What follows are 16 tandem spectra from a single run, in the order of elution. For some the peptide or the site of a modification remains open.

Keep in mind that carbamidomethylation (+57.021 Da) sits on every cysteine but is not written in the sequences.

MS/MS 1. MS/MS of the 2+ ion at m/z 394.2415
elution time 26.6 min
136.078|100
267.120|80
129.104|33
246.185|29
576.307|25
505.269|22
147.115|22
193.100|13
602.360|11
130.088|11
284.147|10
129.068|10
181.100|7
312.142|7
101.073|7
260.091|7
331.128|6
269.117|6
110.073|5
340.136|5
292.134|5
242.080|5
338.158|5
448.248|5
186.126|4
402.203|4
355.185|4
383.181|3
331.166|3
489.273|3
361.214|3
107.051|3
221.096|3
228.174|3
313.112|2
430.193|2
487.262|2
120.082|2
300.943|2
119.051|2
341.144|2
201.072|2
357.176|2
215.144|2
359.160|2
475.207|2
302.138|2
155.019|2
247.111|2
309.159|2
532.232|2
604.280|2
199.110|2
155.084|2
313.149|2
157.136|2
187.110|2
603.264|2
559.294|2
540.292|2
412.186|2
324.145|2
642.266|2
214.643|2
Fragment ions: 147.12: y(1) +K; 246.19: y(2) +V; 489.27: y(4) +N(+0.98)Q; 602.36: y(5) +L; 186.13: b(2) +GK; 129.10: y(1)-H2O; 130.09: y(1)-NH3; 228.17: y(2)-H2O; 199.11: b(4)-NH3++; 101.07: imm. Q
Candidates, best first:
1. GKLN(+0.98)QVK: 75%
2. GKLNQ(+0.98)VK: 20%
The peaks do not settle the modification site.

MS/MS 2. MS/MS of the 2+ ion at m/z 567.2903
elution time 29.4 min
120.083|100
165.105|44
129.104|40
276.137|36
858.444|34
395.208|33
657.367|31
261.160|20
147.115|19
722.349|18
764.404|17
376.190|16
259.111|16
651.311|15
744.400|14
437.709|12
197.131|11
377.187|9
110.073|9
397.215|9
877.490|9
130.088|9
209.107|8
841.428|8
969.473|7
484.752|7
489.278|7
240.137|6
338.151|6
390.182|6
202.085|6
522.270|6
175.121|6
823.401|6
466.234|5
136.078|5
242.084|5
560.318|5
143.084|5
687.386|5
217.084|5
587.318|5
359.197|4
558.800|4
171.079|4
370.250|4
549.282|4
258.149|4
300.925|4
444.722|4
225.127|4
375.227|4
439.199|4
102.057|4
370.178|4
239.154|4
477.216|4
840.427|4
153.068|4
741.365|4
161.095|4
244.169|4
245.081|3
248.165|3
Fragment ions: 147.12: y(1) +K; 261.16: y(2) +N; 376.19: y(3) +N(+0.98); 489.28: y(4) +I; 560.32: y(5) +A; 657.37: y(6) +P; 744.40: y(7) +S; 858.44: y(8) +N; 276.14: b(2) +FQ; 390.18: b(3) +N; 477.22: b(4) +S; 129.10: y(1)-H2O; 130.09: y(1)-NH3; 840.43: y(8)-H2O; 969.47: y(9)-NH3; 484.75: y(9)-H2O++; 259.11: b(2)-NH3; 741.37: b(7)-NH3; 202.09: internal NS; 370.18: internal NSPA; 397.22: internal PAIN(+0.98); 120.08: imm. F
Candidates, best first:
1. FQNSPAIN(+0.98)NK: 95%

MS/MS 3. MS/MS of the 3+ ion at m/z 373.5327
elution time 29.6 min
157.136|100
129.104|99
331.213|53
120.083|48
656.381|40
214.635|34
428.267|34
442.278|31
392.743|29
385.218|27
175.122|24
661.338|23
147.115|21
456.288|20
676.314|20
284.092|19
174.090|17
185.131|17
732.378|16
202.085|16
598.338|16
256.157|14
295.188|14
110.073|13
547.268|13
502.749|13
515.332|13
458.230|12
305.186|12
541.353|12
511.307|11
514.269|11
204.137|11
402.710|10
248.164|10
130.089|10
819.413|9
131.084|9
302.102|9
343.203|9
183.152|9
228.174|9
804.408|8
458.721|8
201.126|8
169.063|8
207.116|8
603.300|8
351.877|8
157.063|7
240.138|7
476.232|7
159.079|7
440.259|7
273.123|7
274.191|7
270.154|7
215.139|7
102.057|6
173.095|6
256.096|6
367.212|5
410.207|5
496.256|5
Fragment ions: 175.12: y(1) +R; 476.23: y(3) +WD; 547.27: y(4) +A; 676.31: y(5) +E; 804.41: y(6) +K; 402.71: y(6)++; 502.75: y(8)++ +AE; 185.13: b(2) +IA; 273.12: y(2)-NH3; 458.72: y(7)-NH3++; 157.14: a(2); 458.23: internal AEKE; 102.06: imm. E
Candidates, best first:
1. IAEKEAWDR picked at isotope +1: 98%

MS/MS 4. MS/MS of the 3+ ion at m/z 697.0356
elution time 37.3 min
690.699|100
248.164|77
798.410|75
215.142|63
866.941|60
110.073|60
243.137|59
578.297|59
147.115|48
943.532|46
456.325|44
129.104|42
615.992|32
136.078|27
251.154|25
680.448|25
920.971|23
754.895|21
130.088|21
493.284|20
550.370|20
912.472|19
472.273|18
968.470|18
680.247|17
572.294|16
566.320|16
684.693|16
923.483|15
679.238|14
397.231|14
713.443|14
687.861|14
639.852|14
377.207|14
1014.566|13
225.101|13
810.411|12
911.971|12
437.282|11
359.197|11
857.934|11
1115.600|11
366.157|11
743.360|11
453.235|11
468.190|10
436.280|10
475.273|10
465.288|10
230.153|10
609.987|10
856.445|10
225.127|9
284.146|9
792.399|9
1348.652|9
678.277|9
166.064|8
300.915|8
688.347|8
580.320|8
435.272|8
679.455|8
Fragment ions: 147.12: y(1) +K; 248.16: y(2) +T; 377.21: y(3) +E; 943.53: y(8); 472.27: y(8)++; 1014.57: y(9) +A; 639.85: y(11)++ +YT; 754.90: y(13)++ +TE; 798.41: y(14)++ +S; 866.94: y(15)++ +H; 578.30: y(15)+++; 923.48: y(16)++ +I; 615.99: y(16)+++; 243.14: b(2) +EI; 493.28: b(4) +IH; 580.32: b(5) +S; 810.41: b(7) +TE; 856.45: b(15)++; 920.97: b(16)++ +E; 129.10: y(1)-H2O; 130.09: y(1)-NH3; 230.15: y(2)-H2O; 359.20: y(3)-H2O; 857.93: y(15)-H2O++; 225.13: b(2)-H2O; 475.27: b(4)-H2O; 792.40: b(7)-H2O; 911.97: b(16)-H2O++; 215.14: a(2); 465.29: a(4); 690.70: precursor-H2O+++; 225.10: internal HS; 251.15: internal IH; 110.07: imm. H; 136.08: imm. Y; 912.47: b(16)-H2O++ M+1
Candidates, best first:
1. EIIHSTEYTAPVRVDETK picked at isotope +1: 99%

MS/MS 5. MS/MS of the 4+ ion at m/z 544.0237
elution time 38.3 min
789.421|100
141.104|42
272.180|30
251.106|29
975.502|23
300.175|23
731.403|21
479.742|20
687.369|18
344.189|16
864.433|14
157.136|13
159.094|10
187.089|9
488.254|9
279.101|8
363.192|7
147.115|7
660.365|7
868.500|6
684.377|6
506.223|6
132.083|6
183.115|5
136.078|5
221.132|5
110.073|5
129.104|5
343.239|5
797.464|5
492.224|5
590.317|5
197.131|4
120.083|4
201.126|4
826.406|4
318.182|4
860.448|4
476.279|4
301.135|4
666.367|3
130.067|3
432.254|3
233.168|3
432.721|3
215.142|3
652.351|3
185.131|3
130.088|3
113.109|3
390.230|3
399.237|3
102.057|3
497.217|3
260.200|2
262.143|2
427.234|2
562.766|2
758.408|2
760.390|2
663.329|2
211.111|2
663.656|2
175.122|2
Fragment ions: 175.12: y(1) +R; 652.35: y(6); 864.43: y(8) +PD; 432.72: y(8)++; 185.13: b(2) +AI; 157.14: a(2); 102.06: imm. E; 110.07: imm. H; 120.08: imm. F
Candidates, best first:
1. AINTGGRN(+0.98)GESHLPDGSFSVR picked at isotope +1: 30%
2. AIN(+0.98)TGGRNGESHLPDGSFSVR picked at isotope +1: 5%

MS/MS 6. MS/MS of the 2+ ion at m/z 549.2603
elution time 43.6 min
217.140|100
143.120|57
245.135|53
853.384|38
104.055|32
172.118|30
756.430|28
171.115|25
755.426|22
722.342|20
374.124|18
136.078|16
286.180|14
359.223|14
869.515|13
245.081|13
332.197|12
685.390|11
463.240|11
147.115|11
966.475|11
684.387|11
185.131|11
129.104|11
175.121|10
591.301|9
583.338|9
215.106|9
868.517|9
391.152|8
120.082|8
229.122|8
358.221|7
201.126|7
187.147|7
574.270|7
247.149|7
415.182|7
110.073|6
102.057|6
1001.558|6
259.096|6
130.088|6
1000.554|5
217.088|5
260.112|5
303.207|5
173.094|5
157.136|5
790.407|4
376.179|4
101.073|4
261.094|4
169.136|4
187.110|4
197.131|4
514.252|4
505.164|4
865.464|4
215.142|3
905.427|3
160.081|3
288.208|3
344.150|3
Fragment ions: 147.12: y(1) +K; 332.20: y(3) +GQ; 463.24: y(4) +M; 591.30: y(5) +Q; 722.34: y(6) +M; 853.38: y(7) +M; 966.48: y(8) +L; 245.14: b(2) +ML; 376.18: b(3) +M; 129.10: y(1)-H2O; 130.09: y(1)-NH3; 574.27: y(5)-NH3; 217.14: a(2); 391.15: internal MMQ; 101.07: imm. Q; 104.06: imm. M
Candidates, best first:
1. MLMMQMGQK: 99%

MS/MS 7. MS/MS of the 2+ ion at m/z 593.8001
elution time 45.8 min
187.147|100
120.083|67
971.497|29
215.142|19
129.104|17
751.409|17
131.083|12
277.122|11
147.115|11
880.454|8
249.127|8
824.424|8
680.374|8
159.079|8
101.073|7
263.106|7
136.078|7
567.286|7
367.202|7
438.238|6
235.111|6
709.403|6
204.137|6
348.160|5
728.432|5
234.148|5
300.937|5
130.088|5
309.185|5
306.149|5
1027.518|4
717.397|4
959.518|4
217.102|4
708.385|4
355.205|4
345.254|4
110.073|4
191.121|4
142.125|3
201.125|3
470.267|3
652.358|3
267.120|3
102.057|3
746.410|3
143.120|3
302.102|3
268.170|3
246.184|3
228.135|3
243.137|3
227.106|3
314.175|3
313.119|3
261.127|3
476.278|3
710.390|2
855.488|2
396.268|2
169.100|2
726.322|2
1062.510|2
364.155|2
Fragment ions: 147.12: y(1) +K; 204.14: y(2) +G; 367.20: y(3) +Y; 438.24: y(4) +A; 567.29: y(5) +E; 680.37: y(6) +I; 751.41: y(7) +A; 880.45: y(8) +E; 1027.52: y(9) +F; 159.08: b(2) +SA; 306.15: b(3) +F; 129.10: y(1)-H2O; 130.09: y(1)-NH3; 131.08: a(2); 314.18: internal EAI; 348.16: internal AFE; 364.16: internal EAY; 102.06: imm. E; 120.08: imm. F; 136.08: imm. Y
Candidates, best first:
1. SAFEAIEAYGK picked at isotope +1: 99%

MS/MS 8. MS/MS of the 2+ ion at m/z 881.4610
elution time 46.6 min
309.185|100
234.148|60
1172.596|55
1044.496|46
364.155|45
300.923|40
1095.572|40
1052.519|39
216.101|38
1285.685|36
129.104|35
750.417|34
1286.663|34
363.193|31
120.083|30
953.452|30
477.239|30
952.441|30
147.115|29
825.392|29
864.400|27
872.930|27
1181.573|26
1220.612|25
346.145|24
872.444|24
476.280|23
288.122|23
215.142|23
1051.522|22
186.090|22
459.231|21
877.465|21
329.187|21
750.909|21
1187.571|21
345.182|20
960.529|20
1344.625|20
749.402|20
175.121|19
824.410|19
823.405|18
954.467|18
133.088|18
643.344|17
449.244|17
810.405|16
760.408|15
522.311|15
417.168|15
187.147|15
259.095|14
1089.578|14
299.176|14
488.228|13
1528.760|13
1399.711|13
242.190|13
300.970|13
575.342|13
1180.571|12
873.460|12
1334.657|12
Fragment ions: 147.12: y(1) +K; 234.15: y(2) +S; 363.19: y(3) +E; 476.28: y(4) +I; 575.34: y(5) +V; 1044.50: y(10); 1172.60: y(11) +K; 1285.69: y(12) +L; 643.34: y(12)++; 750.42: y(14)++ +TI; 364.16: b(3) +FDT; 477.24: b(4) +I; 1187.57: b(11); 1286.66: b(12) +V; 1399.71: b(13) +I; 1528.76: b(14) +E; 129.10: y(1)-H2O; 345.18: y(3)-H2O; 346.15: b(3)-H2O; 459.23: b(4)-H2O; 449.24: a(4); 872.44: precursor-H2O++; 872.93: precursor-NH3++; 120.08: imm. F
Candidates, best first:
1. FDTILKDN(-17.03)GAEVIESK: 70%

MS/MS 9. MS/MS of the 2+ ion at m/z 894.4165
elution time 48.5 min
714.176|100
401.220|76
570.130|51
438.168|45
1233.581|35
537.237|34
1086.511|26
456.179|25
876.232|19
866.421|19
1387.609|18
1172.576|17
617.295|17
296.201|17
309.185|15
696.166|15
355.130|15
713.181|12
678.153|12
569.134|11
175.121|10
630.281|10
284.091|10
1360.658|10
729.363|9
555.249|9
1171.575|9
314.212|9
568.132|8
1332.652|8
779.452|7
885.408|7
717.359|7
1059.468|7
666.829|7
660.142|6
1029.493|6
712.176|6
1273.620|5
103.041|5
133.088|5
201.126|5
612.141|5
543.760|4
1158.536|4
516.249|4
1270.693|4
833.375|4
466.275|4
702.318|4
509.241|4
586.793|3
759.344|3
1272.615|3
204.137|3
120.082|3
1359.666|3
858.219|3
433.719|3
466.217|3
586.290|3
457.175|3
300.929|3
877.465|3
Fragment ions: 175.12: y(1) +R; 401.22: y(3) +PE; 516.25: y(4) +D; 729.36: y(6) +VN; 866.42: y(7) +H; 1029.49: y(8) +Y; 1086.51: y(9) +G; 543.76: y(9)++; 1233.58: y(10) +F; 617.30: y(10)++; 1332.65: y(11) +V; 666.83: y(11)++; 717.36: y(12)++ +T; 284.09: b(3) +EN(-17.03)G; 355.13: b(4) +A; 456.18: b(5) +T; 555.25: b(6) +V; 702.32: b(7) +F; 759.34: b(8) +G; 1059.47: b(10) +YH; 1158.54: b(11) +V; 1387.61: b(13) +ND; 438.17: b(5)-H2O; 537.24: b(6)-H2O; 885.41: precursor-H2O++; 201.13: internal TV; 120.08: imm. F
Candidates, best first:
1. EN(-17.03)GATVFGYHVNDPER: 70%

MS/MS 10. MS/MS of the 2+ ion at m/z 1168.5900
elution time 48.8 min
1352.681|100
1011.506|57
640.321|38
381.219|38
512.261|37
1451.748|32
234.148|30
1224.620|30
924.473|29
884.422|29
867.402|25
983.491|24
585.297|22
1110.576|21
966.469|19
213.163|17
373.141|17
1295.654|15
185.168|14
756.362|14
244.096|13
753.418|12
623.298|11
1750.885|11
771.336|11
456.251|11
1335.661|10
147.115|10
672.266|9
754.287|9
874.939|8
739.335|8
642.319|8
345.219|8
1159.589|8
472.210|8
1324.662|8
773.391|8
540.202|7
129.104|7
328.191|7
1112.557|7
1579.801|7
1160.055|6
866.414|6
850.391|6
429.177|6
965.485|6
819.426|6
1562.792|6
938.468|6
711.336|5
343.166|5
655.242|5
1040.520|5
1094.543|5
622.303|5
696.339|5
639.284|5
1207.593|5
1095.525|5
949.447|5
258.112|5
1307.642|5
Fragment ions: 147.12: y(1) +K; 234.15: y(2) +S; 381.22: y(3) +F; 512.26: y(4) +M; 640.32: y(5) +Q; 924.47: y(8) +GNI; 1011.51: y(9) +S; 1110.58: y(10) +V; 1224.62: y(11) +N; 1295.65: y(12) +A; 1352.68: y(13) +G; 1451.75: y(14) +V; 1579.80: y(15) +Q; 1750.89: y(17) +GN; 213.16: b(2) +IV; 328.19: b(3) +D; 456.25: b(4) +Q; 585.30: b(5) +E; 642.32: b(6) +G; 756.36: b(7) +N; 884.42: b(8) +Q; 983.49: b(9) +V; 1040.52: b(10) +G; 1324.66: b(13) +ANV; 129.10: y(1)-H2O; 623.30: y(5)-NH3; 1335.66: y(13)-NH3; 1562.79: y(15)-NH3; 739.34: b(7)-NH3; 866.41: b(8)-H2O; 867.40: b(8)-NH3; 965.49: b(9)-H2O; 966.47: b(9)-NH3; 1207.59: b(12)-H2O; 1307.64: b(13)-NH3; 185.17: a(2); 244.10: internal DQ; 258.11: internal QE; 343.17: internal VDQ; 373.14: internal DQE; 429.18: internal QEGN; 472.21: internal VDQE
Candidates, best first:
1. IVDQEGNQVGANVSGNIQMFSK picked at isotope +1: 99%

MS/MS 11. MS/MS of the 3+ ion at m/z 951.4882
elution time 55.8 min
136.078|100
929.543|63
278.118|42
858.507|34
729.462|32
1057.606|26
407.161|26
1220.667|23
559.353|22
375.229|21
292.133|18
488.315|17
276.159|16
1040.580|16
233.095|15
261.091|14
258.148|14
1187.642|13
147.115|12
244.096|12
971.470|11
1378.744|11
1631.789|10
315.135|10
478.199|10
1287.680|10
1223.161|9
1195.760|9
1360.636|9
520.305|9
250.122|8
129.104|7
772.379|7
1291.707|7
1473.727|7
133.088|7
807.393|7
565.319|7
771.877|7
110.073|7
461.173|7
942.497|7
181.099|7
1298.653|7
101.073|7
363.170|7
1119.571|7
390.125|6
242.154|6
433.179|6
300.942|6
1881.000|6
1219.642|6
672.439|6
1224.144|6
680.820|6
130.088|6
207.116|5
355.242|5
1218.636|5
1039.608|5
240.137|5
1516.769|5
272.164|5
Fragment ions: 147.12: y(1) +K; 276.16: y(2) +E; 375.23: y(3) +V; 488.32: y(4) +L; 559.35: y(5) +A; 672.44: y(6) +L; 729.46: y(7) +G; 858.51: y(8) +E; 929.54: y(9) +A; 1057.61: y(10) +Q; 1220.67: y(11) +Y; 1291.71: y(12) +A; 1378.74: y(13) +S; 1881.00: y(17); 1187.64: y(22)++; 1223.16: y(23)++ +A; 1287.68: y(24)++ +E; 278.12: b(2) +YN; 407.16: b(3) +E; 478.20: b(4) +A; 971.47: b(9); 1360.64: b(12) +PYE; 680.82: b(12)++; 1473.73: b(13) +I; 1631.79: b(15) +SA; 129.10: y(1)-H2O; 130.09: y(1)-NH3; 258.15: y(2)-H2O; 1040.58: y(10)-NH3; 520.31: y(10)-H2O++; 261.09: b(2)-NH3; 461.17: b(4)-NH3; 771.88: b(14)-H2O++; 807.39: b(15)-H2O++; 250.12: a(2); 242.15: internal GLA; 244.10: internal NE; 272.16: internal ISA; 292.13: internal YQ; 315.14: internal NEA; 355.24: internal GLAL; 363.17: internal AYQ; 101.07: imm. Q; 110.07: imm. H; 136.08: imm. Y; 772.38: b(14)-H2O++ M+1
Candidates, best first:
1. YNEATALAHPYEISAYQAEGLALVEK picked at isotope +1: 99%

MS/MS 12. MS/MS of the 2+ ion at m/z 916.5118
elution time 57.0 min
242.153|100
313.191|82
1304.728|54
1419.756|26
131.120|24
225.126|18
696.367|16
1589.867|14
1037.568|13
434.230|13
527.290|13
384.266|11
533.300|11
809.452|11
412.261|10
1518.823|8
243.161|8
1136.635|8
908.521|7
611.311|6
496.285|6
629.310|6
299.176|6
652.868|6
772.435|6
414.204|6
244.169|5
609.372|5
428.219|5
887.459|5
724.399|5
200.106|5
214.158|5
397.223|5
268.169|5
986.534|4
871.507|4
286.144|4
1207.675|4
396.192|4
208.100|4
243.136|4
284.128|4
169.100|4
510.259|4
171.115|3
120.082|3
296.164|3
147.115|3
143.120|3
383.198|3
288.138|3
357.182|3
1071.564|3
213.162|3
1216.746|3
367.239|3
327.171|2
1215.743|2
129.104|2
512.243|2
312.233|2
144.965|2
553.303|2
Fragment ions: 147.12: y(1) +K; 434.23: y(4) +GTE; 533.30: y(5) +V; 696.37: y(6) +Y; 809.45: y(7) +L; 908.52: y(8) +V; 1037.57: y(9) +E; 1136.64: y(10) +V; 1207.68: y(11) +A; 1304.73: y(12) +P; 652.87: y(12)++; 1419.76: y(13) +D; 1518.82: y(14) +V; 1589.87: y(15) +A; 242.15: b(2) +LQ; 313.19: b(3) +A; 412.26: b(4) +V; 527.29: b(5) +D; 129.10: y(1)-H2O; 225.13: b(2)-NH3; 296.16: b(3)-NH3; 510.26: b(5)-NH3; 214.16: a(2); 384.27: a(4); 143.12: internal AV-CO; 169.10: internal PA; 171.12: internal AV; 200.11: internal QA; 213.16: internal VL; 268.17: internal PAV; 284.13: internal DPA; 286.14: internal AVD; 299.18: internal QAV; 383.20: internal AVDP; 414.20: internal QAVD; 496.29: internal PAVEV; 609.37: internal PAVEVL
Candidates, best first:
1. LQAVDPAVEVLYVGTEK picked at isotope +1: 99%

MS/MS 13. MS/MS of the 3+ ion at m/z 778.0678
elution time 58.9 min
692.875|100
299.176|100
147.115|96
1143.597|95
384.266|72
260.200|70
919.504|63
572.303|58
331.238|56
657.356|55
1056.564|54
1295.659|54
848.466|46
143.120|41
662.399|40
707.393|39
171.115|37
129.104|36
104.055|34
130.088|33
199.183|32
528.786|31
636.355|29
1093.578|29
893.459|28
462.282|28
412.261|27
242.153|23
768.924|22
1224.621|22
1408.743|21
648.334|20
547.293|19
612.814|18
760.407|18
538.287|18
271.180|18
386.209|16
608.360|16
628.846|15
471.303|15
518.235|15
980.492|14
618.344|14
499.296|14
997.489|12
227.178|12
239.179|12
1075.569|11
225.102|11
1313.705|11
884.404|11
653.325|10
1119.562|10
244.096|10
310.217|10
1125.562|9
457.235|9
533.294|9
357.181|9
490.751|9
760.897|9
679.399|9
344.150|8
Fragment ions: 893.46: y(7); 1119.56: y(9) +PE; 653.33: y(10)++ +W; 227.18: b(2) +LL; 457.24: b(4) +DD; 199.18: a(2); 104.06: imm. M
Candidates, best first:
1. LLDDLELVDWPESIKDM(+15.99)QR picked at isotope +1: 70%

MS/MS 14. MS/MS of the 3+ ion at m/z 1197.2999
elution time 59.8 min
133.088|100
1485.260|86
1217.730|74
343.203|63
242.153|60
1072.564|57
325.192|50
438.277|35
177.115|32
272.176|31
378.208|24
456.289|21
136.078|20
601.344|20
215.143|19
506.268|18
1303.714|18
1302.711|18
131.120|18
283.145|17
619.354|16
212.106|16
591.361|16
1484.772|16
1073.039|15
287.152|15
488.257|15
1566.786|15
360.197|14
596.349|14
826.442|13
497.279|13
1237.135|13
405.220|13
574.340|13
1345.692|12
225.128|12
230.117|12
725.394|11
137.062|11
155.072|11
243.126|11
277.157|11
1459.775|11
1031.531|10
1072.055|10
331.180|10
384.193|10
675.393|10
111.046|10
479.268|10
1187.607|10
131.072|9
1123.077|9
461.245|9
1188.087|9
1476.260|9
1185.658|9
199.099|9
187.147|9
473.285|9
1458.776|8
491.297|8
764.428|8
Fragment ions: 574.34: y(4); 675.39: y(5) +T; 1072.56: y(8) +PYH; 1185.66: y(9) +L; 1345.69: y(10) +C; 1458.78: y(11) +L; 1123.08: y(19)++; 1237.14: y(21)++ +VE; 1485.26: y(26)++; 1566.79: y(27)++ +Y; 242.15: b(2) +LQ; 343.20: b(3) +T; 456.29: b(4) +L; 619.35: b(5) +Y; 1476.26: y(26)-H2O++; 225.13: b(2)-NH3; 325.19: b(3)-H2O; 438.28: b(4)-H2O; 601.34: b(5)-H2O; 591.36: a(5); 187.15: internal TL-CO; 212.11: internal PN; 215.14: internal TL; 230.12: internal QT; 277.16: internal LY; 283.15: internal PNA; 360.20: internal TLY-H2O; 378.21: internal TLY; 384.19: internal PNAT; 488.26: internal LYPN; 497.28: internal PNATL; 506.27: internal QTLY; 596.35: internal PNATLV; 136.08: imm. Y; 1459.78: y(11) M+1
Candidates, best first:
1. LQTLYPNATLVETPSN(+0.98)ESGILCLPYHTQWIK picked at isotope +2: 70%
2. LQTLYPN(+0.98)ATLVETPSNESGILCLPYHTQWIK picked at isotope +2: 10%
3. LQTLYPNATLVETPSNESGILCLPYHTQWIK picked at isotope +3: 10%
The 1 Da shift has two readings: isotope or deamidation.

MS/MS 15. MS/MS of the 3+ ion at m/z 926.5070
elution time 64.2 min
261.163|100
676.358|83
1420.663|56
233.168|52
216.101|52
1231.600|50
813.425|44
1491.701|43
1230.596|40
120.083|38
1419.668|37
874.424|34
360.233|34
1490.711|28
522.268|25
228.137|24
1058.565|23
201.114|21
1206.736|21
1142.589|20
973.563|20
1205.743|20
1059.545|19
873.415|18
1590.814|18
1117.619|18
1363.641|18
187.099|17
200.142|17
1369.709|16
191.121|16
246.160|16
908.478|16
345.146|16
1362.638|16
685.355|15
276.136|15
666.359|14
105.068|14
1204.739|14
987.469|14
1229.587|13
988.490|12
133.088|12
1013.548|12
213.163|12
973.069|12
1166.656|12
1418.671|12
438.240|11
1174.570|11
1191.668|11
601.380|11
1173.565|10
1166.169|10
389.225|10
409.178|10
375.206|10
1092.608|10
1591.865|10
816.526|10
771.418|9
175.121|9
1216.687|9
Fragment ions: 771.42: y(7); 908.48: y(8) +H; 1092.61: y(10) +AL; 1191.67: y(11) +V; 1591.87: y(15); 973.56: y(19)++; 1166.17: y(24)++; 1216.69: y(25)++ +T; 216.10: b(2) +SQ; 345.15: b(3) +E; 200.14: y(2)-H2O
Candidates, best first:
1. SQETGGTGLGLAIAQ(+0.98)SIVALHGGYIYAK picked at isotope +1: 50%
2. SQETGGTGLGLAIAQSIVALHGGYIYAK picked at isotope +2: 10%
The 1 Da shift has two readings: isotope or deamidation.

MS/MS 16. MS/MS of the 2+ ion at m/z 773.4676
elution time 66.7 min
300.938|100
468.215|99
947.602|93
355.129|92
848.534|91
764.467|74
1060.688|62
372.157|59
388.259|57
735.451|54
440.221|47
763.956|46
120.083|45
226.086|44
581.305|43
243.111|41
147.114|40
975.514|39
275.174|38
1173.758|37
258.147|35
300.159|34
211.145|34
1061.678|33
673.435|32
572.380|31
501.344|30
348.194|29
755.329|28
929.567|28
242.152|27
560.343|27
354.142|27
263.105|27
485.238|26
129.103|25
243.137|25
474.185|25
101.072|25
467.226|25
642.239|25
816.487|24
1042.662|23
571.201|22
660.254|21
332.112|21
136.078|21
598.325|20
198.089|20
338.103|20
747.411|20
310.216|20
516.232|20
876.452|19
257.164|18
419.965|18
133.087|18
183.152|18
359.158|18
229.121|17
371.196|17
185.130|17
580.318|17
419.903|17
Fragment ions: 147.11: y(1) +K; 275.17: y(2) +Q; 388.26: y(3) +I; 501.34: y(4) +I; 572.38: y(5) +A; 735.45: y(6) +Y; 848.53: y(7) +L; 947.60: y(8) +V; 1060.69: y(9) +L; 243.11: b(2) +QN; 372.16: b(3) +E; 485.24: b(4) +L; 598.33: b(5) +L; 129.10: y(1)-H2O; 257.16: y(2)-H2O; 258.15: y(2)-NH3; 226.09: b(2)-NH3; 354.14: b(3)-H2O; 355.13: b(3)-NH3; 467.23: b(4)-H2O; 468.22: b(4)-NH3; 580.32: b(5)-H2O; 581.31: b(5)-NH3; 101.07: a(1); 763.96: precursor-H2O++; 185.13: internal AI; 242.15: internal IQ; 243.14: internal EL; 348.19: internal LYA; 136.08: imm. Y
Candidates, best first:
1. QNELLVLYAIIQK picked at isotope +1: 99%

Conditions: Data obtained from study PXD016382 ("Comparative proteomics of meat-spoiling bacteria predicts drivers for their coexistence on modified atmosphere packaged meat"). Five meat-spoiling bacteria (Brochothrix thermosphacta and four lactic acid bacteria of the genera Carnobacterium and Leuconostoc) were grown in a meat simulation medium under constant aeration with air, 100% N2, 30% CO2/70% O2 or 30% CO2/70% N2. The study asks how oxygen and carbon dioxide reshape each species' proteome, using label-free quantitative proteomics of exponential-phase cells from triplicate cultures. Recorded for this sample: material: bacterial cells; medium: meat simulation medium; time: exponential growth phase. Enzymatic digestion was performed using trypsin. Spectra were recorded on Q Exactive HF-X using HCD fragmentation.